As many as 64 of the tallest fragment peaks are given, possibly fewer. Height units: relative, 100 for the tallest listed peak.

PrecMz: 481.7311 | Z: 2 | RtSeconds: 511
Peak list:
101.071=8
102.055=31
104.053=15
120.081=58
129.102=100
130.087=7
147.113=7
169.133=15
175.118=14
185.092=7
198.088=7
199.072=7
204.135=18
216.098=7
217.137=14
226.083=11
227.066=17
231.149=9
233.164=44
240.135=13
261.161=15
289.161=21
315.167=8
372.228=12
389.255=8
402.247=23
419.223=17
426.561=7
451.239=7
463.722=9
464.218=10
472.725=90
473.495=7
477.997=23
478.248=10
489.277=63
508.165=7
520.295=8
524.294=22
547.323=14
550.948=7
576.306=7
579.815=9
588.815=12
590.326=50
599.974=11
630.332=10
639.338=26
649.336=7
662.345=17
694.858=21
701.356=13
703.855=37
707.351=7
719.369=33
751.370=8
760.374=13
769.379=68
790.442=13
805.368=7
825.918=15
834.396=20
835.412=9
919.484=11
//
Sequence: QDETSLNR - 99%
Calculated monoisotopic mass: 961.4465 Da
Precursor error: +1.2 ppm
Intensity explained: 33%
From protein: Outer membrane protein assembly factor BamA (Amuc_1053, B2UQZ4)
Protein positions: 22-29
Taxon: Akkermansia muciniphila
Termini: one end was not made by the enzyme
Order not fixed by the main ion series: none
Ions assigned: a1 (101.071), imm(E) (102.055), y1 (175.118), a2 (216.098), b2-H2O (226.083), b2-NH3 (227.066), y2 (289.161), int. SLN (315.167), y3 (402.247), precursor-H2O 2+ (472.725), y4 (489.277), y5 (590.326), y6-H2O (701.356), y6 (719.369), y7 (834.396)

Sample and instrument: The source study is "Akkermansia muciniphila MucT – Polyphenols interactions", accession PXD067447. Sample species: Akkermansia muciniphila ATCC BAA-835. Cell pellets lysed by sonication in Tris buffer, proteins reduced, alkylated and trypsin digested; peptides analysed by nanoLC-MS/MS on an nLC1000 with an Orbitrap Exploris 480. Conditions of this sample: strain: MucT (ATCC BAA-835); material: cells; medium: basal medium; treatment: vehicle control; time: 12 h. The proteins had been digested by trypsin. These are HCD spectra acquired on Orbitrap Exploris 480.